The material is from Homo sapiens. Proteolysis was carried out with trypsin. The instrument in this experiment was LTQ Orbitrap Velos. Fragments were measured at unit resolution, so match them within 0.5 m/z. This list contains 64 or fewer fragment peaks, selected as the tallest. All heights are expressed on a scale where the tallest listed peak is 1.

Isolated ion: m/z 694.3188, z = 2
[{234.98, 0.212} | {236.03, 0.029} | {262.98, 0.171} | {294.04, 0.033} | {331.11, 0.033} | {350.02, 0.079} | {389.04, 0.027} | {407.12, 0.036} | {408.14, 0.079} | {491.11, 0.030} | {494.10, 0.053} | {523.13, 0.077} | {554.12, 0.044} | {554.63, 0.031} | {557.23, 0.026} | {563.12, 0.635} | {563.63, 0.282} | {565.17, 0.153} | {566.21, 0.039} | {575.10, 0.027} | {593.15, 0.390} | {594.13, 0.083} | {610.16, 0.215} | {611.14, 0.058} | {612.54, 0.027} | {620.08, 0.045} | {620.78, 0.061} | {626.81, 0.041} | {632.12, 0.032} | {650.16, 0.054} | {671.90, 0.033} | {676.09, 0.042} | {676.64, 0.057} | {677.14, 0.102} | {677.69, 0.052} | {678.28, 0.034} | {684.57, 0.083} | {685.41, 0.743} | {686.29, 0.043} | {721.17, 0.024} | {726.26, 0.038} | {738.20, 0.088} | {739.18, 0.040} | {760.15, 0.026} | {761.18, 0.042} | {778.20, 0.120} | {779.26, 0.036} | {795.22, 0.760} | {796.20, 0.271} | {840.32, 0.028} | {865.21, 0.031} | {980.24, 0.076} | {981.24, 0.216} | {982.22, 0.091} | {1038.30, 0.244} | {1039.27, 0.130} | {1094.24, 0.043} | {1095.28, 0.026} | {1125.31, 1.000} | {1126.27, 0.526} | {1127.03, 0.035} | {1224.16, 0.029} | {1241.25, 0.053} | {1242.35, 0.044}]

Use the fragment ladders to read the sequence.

The neutral mass of the precursor (m/z 694.3188, 2+) is 1386.623 Da.

y fragments, read from the C-terminus, starting with one water and one proton (19.018):
y2 294.04: +275.02 = possibly F + K/Q, or K/Q + M(+15.99)
y3 408.14: +114.10 = N
y4 523.13: +114.99 = D
y5 610.16: +87.03 = S
y6 738.20: +128.04 = K/Q
y7 795.22: +57.02 = G
y8 981.24: +186.02 = W
y9 1038.30: +57.06 = G
y10 1125.31: +87.01 = S
Gap from the last y ion to MH+: 262.32 = possibly D + F, or D + M(+15.99), or M + M, or V + Y

b-ion ladder, read starting at the N-terminus, from a single proton (1.007):
b2 262.98: +261.97 = possibly D + F, or D + M(+15.99), or M + M, or V + Y
b3 350.02: +87.04 = S
b4 407.12: +57.10 = G
b5 593.15: +186.03 = W
b6 650.16: +57.01 = G
b7 778.20: +128.04 = K/Q
b8 865.21: +87.01 = S
b9 980.24: +115.03 = D
b10 1094.24: +114.00 = N
b11 1241.25: +147.01 = F
Final b -> MH+ less water: 128.37 = K/Q

The steps fix [gap 261.97]SGWG(K/Q)SDNF(K/Q), where a mass stands for residues that they leave open.

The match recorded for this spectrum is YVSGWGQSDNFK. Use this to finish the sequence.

Gap 261.97 -> YV (262.132)
Peptide mass: 1386.620 Da (calculated).

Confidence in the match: 0.99
Labelled peaks: 234.98 [a2], 262.98 [b2], 294.04 [y2], 350.02 [b3], 389.04 [b4-H2O], 407.12 [b4], 408.14 [y3], 491.11 [y8++], 523.13 [y4], 563.12 [y10++], 565.17 [a5], 575.10 [b5-H2O], 593.15 [b5], 594.13 [b5 isotope], 610.16 [y5], 611.14 [y5 isotope], 632.12 [b6-H2O], 650.16 [b6], 685.41 [parent-H2O++], 721.17 [y6-NH3], 738.20 [y6], 739.18 [y6 isotope], 760.15 [b7-H2O], 761.18 [b7-NH3], 778.20 [b7], 779.26 [b7 isotope], 795.22 [y7], 796.20 [y7 isotope], 865.21 [b8], 980.24 [b9], 981.24 [y8], 982.22 [y8 isotope], 1038.30 [y9], 1039.27 [y9 isotope], 1094.24 [b10], 1095.28 [b10 isotope], 1125.31 [y10], 1126.27 [y10 isotope], 1241.25 [b11], 1242.35 [b11 isotope]